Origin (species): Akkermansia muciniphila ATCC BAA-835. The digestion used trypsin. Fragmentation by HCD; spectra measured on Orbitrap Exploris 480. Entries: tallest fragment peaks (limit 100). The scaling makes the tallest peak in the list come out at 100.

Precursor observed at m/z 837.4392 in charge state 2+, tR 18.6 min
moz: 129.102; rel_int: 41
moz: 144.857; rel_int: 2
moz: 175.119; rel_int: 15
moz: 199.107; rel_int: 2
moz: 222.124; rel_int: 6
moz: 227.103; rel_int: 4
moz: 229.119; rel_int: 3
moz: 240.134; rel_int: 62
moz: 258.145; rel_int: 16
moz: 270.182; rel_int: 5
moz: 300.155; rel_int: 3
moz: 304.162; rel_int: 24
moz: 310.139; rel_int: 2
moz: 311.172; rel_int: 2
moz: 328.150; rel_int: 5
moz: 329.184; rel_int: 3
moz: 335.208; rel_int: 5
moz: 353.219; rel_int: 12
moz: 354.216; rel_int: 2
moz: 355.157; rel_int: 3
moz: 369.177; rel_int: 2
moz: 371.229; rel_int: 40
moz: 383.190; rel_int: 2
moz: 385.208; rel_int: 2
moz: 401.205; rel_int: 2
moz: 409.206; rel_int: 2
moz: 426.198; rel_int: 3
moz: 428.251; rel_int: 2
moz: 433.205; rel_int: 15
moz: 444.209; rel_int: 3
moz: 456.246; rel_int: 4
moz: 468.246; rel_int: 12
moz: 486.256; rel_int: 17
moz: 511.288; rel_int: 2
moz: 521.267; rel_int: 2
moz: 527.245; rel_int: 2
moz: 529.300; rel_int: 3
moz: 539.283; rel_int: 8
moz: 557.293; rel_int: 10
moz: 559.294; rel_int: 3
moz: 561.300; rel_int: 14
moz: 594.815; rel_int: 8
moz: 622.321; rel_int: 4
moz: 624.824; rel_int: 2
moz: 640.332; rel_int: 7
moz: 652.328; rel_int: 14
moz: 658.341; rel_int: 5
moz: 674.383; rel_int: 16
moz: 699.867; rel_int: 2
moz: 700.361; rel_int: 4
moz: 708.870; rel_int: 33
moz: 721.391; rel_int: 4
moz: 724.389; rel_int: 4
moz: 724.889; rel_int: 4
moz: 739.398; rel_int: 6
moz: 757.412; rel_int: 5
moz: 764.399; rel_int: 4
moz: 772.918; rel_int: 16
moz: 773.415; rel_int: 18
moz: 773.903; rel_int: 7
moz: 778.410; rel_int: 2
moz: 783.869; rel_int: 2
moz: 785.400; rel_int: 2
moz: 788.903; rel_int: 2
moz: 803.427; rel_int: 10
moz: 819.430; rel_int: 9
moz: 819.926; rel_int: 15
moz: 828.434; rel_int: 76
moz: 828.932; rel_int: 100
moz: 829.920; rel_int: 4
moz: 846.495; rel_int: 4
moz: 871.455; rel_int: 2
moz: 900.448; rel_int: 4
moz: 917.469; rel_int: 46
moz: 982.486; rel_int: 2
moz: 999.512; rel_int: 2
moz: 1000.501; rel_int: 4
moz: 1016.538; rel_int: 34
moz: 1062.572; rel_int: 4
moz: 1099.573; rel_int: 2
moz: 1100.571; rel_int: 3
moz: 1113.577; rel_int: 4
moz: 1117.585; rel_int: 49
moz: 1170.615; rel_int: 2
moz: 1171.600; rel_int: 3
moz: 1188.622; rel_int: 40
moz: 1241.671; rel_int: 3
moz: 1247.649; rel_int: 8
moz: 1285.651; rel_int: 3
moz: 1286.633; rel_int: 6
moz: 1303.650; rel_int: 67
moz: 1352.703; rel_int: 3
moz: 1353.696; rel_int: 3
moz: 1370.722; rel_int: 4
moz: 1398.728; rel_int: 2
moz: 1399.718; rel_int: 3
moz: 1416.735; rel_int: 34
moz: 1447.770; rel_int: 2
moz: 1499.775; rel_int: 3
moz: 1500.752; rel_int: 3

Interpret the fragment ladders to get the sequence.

The precursor ion (m/z 837.4392, charge 2+) has a neutral mass of 1672.864 Da.

In the y series, reading runs from the C-terminus and begins at water plus a proton (19.018):
y1 175.119: +156.101 = R
y2 304.162: +129.043 = E
y3 433.205: +129.043 = E
y4 561.300: +128.095 = K
y5 674.383: +113.083 = L/I
y6 803.427: +129.044 = E
y7 917.469: +114.042 = N
y8 1016.538: +99.069 = V
y9 1117.585: +101.047 = T
y10 1188.622: +71.037 = A
y11 1303.650: +115.028 = D
y12 1416.735: +113.085 = L/I
What remains between the final y ion and the whole peptide (MH+)? 257.14 = maybe A + W, or E + K, or R + T; order not shown

From the N-terminus, the b series, with one proton (1.007) as its origin:
b2 258.145: +257.138 = maybe E + K, or R + T; order not shown
b3 371.229: +113.084 = L/I
b4 486.256: +115.027 = D
b5 557.293: +71.037 = A
b6 658.341: +101.048 = T
b7 757.412: +99.071 = V
b8 871.455: +114.043 = N
b9 1000.501: +129.046 = E
b10 1113.577: +113.076 = L/I
b11 1241.671: +128.094 = K
b12 1370.722: +129.051 = E
End of the b ladder to MH+ - H2O: 285.14 = maybe E + R, or V + W; order not shown

Sequence with mass gaps: [gap 257.138]LDATVNELKEER. Any L could be I.

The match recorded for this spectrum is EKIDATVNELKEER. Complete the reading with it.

257.138 = EK (calculated 257.138)
Whole peptide: calculated 1672.863 Da, measured 1672.864.

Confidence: 0.99
Fragment assignments: 175.119 y1, 229.119 internal ID, 240.134 b2-18, 258.145 b2, 300.155 internal IDA, 304.162 y2, 353.219 b3-18, 371.229 b3, 401.205 internal IDAT, 428.251 internal KIDA, 433.205 y3, 444.209 internal TVNE, 456.246 internal VNEL, 468.246 b4-18, 486.256 b4, 529.300 a5, 539.283 b5-18, 557.293 b5, 559.294 y9^2, 561.300 y4, 594.815 y10^2, 640.332 b6-18, 652.328 y11^2, 658.341 b6, 674.383 y5, 699.867 y12-18^2, 700.361 y12-17^2, 708.870 y12^2, 739.398 b7-18, 757.412 b7, 764.399 y13-17^2, 772.918 y13^2, 773.415 y13^2 13C, 803.427 y6, 828.434 precursor-18^2, 828.932 precursor-17^2, 871.455 b8, 900.448 y7-17, 917.469 y7, 982.486 b9-18, 999.512 y8-17, 1000.501 b9, 1016.538 y8, 1099.573 y9-18, 1113.577 b10, 1117.585 y9, 1170.615 y10-18, 1171.600 y10-17, 1188.622 y10, 1241.671 b11, 1286.633 y11-17, 1303.650 y11, 1352.703 b12-18, 1353.696 b12-17, 1370.722 b12, 1398.728 y12-18, 1399.718 y12-17, 1416.735 y12